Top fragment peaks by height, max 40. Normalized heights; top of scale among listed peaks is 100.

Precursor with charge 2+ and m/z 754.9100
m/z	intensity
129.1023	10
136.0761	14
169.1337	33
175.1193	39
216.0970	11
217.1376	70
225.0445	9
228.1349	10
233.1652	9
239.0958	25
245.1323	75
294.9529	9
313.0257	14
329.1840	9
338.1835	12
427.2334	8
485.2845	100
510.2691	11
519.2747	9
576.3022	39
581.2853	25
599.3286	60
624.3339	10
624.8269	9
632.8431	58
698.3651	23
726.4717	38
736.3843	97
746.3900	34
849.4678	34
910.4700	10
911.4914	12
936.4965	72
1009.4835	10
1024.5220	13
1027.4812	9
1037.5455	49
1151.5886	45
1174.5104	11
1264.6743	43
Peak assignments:
y1 175.1193
internal-NT 216.0970
a2 217.1376
internal-LN 228.1349
b2 245.1323
internal-LNT 329.1840
internal-SLH 338.1835
y4 485.2845
y9-H2O^2 510.2691
y9^2 519.2747
y10^2 576.3022
y5 599.3286
y11-NH3^2 624.3339
y11^2 632.8431
y12^2 698.3651
y6 736.3843
prec-NH3^2 746.3900
y7 849.4678
b8 910.4700
y8 936.4965
b9 1024.5220
y9 1037.5455
y10 1151.5886
y11 1264.6743
Rank 1: IMLNTSLHNPNVR [firm, 99%]
Modifications: none; Elemental formula: C64H109N21O19S; Error: +8.3 ppm; Explained intensity: 79%; Bonds covered: 10 of 12

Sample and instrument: Sample species: Homo sapiens. Note that fragmentation was by HCD.